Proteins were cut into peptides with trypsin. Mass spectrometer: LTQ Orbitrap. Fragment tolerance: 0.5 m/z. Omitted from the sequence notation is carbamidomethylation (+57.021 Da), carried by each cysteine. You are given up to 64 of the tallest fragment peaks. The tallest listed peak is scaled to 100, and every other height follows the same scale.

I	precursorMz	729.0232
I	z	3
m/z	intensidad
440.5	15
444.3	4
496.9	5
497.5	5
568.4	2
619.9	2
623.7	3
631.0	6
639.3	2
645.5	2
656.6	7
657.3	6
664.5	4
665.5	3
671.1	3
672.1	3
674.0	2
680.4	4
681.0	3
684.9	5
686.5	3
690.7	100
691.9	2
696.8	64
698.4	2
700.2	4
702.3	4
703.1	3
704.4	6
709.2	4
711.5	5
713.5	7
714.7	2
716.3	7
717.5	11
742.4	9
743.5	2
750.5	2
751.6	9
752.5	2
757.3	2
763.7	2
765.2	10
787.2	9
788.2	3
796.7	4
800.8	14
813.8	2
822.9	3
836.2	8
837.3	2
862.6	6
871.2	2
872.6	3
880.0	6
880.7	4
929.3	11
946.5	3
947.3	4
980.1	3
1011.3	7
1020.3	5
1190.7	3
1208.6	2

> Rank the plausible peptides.
1. EAQWAAAQRT[Phospho]LHGLQPAEK: 0.99

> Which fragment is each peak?
440.5 y8(2+); 444.3 y4; 657.3 b6; 696.8 prec-98(3+); 742.4 y7; 743.5 y7 M+1; 751.6 y14-98(2+); 765.2 y13(2+); 787.2 y15-98(2+); 800.8 y14(2+); 929.3 y16(2+); 1208.6 b11-98

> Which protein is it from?
ATPase 5, plasma membrane-type (AHA5, Q9SJB3), residues 872 to 890; it is shared, with other genes numbering 3.

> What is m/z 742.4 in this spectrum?
Ion y7 is the peak at m/z 742.4: the last 7 residues (GLQPAEK), charge 1+.

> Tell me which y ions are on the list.
y4, y7, y8, y13, y14 and y16.

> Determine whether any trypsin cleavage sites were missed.
Total missed: 1 (after R9).